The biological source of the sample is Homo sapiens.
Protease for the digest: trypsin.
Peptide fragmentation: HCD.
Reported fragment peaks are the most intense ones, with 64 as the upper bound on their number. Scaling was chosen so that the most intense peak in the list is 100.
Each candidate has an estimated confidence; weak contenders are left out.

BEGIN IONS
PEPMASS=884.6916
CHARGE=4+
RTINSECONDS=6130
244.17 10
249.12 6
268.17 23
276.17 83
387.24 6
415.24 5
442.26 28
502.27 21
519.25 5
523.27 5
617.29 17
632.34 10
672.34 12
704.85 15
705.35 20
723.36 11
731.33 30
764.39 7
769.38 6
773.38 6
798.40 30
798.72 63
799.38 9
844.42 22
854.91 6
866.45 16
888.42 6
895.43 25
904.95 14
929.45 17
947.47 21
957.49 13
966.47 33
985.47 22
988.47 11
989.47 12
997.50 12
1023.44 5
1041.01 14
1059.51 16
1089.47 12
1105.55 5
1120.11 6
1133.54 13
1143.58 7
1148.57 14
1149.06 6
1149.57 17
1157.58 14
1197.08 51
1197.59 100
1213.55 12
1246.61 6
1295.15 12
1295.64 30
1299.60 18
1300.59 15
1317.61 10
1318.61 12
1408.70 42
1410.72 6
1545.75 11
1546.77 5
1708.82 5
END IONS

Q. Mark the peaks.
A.
276.17  y2
519.25  y5
632.34  y6
769.38  y7
866.45  y8
1148.57  y11
1408.70  y13
704.85  y13(2+)
1545.75  y14
773.38  y14(2+)
1708.82  y15
854.91  y15(2+)
997.50  y18(2+)
1041.01  y19(2+)
1197.08  y22(2+)
798.40  y22(3+)
1246.61  y23(2+)
1295.15  y24(2+)
268.17  b3
415.24  b4
502.27  b5
947.47  b9
1143.58  b11
764.39  y14-H2O(2+)
895.43  y16-H2O(2+)
672.34  b7-H2O
929.45  b9-H2O
705.35  y13(2+)+i
798.72  y22(3+)+i
1149.57  y11+i
1197.59  y22(2+)+i

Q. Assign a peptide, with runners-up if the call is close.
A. PAVFSTSWAPVPSQSSVVYHPYGPQPHLGADTR (almost certain, 99%)

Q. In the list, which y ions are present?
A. y2, y5, y6, y7, y8, y11, y13, y14, y15, y18, y19, y22, y23 and y24.